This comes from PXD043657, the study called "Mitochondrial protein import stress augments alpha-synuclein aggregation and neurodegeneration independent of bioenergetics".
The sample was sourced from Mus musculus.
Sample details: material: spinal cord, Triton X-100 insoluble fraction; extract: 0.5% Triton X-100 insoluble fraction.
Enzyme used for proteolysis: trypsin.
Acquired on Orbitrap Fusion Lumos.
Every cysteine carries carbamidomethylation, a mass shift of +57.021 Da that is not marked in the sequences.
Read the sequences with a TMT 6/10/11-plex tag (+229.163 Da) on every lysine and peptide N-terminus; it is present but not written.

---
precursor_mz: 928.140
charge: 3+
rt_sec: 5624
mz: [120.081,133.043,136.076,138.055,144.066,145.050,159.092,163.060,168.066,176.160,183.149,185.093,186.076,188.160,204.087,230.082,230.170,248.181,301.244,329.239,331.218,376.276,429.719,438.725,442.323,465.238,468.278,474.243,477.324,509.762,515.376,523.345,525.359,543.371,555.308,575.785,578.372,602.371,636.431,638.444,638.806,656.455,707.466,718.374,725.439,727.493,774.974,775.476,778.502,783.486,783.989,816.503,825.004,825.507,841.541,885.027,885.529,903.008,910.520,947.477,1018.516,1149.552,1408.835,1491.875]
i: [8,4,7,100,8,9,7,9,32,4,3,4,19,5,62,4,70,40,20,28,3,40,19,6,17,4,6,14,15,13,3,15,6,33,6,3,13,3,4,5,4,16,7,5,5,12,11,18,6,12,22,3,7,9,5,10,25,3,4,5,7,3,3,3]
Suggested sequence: THSYGTAAMGCVYM[Oxidation]GTAAALFK 85%
Chemical formula: C117[13C]8H194N28[15N]2O35S3
Theoretical neutral mass: 2781.3694 Da
Explained intensity: 29%
Organism: Mus musculus
Neutral mass: 2781.398 Da
What each peak is: whole tag = 230.17, y1 = 376.28, b6-H2O++ = 429.72, y2 = 523.35, b7++ = 474.24, b8++ = 509.76, immonium F = 120.08, b8 = 1018.52, y4 = 707.47, immonium Y = 136.08, b6++ = 438.73, y5 = 778.50, b3 = 555.31, b2 = 468.28, b7 = 947.48, b4 = 718.37, b7-H2O++ = 465.24, y3 = 636.43, immonium C(cam) = 133.04, b1 = 331.22, b9 = 1149.55